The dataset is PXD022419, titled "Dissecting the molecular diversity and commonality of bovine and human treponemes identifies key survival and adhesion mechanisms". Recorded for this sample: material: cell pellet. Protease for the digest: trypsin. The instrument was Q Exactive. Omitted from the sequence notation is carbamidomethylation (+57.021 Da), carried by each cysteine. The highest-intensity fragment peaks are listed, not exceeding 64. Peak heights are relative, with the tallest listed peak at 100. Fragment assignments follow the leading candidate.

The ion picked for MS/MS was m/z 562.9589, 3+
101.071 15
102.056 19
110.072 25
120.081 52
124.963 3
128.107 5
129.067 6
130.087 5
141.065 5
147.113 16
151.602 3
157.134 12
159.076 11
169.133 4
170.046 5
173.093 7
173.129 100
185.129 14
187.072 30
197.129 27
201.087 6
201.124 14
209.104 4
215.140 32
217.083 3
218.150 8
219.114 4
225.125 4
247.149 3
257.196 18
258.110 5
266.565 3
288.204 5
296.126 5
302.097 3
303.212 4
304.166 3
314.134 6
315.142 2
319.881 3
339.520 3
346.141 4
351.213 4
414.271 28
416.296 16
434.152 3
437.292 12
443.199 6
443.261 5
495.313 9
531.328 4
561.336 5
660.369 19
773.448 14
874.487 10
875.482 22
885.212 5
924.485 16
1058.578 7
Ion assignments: 147.113 [y1 +K]; 303.212 [y2 +R]; 416.296 [y3 +I]; 531.328 [y4 +D]; 660.369 [y5 +E]; 773.448 [y6 +L]; 1058.578 [y9 +GDL]; 130.087 [y1-NH3]; 225.125 [b2-H2O]; 102.056 [a1]; 215.140 [a2]; 302.097 [EGD internal]
Sequences that fit: {"EIGEAEGDLLEDIRK": "high"}
Mods: none
Chemical formula: C71H119N19O28
Precursor error: +4.5 ppm
Matched intensity: 21%
Source protein: Microcystin LR degradation protein MlrC (HMPREF9195_01394, A0AA87NPS9)
Location: 111-125
Order not fixed by the main ion series: E1-E6, G7-L9